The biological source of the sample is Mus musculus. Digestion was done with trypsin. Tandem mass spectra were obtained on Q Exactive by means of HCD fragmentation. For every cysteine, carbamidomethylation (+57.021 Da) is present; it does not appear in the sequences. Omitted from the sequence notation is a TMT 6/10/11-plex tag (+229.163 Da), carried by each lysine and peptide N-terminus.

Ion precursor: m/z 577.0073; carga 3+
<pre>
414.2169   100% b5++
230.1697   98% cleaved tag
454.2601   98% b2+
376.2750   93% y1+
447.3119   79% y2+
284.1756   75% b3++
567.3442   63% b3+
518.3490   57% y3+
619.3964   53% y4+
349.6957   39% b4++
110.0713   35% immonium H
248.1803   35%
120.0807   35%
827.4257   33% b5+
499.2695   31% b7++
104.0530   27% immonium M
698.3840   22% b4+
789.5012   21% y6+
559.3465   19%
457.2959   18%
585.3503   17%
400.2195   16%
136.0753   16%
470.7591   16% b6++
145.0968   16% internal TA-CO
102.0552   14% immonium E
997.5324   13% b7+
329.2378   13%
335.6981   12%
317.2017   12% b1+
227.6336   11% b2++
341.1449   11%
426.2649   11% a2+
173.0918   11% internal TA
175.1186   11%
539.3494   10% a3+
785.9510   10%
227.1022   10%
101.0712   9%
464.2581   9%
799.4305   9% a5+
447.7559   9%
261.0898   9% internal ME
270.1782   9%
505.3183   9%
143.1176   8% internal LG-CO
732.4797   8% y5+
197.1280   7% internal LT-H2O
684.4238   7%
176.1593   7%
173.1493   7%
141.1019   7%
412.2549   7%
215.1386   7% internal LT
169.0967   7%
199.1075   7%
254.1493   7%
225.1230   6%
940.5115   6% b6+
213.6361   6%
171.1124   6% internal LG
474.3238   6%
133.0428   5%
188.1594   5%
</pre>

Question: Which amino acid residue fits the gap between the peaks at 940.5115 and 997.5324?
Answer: That is a gap of 57.0209, so it matches glycine (G) (residue mass 57.0215).

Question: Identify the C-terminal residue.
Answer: It is lysine (K).

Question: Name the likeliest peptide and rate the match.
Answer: SHLMELGLTAAK
Confidence in the match: 99%

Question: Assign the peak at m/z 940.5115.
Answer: The annotation at m/z 940.5115 is b6+, which stands for the first 6 residues (SHLMEL), charge 1+.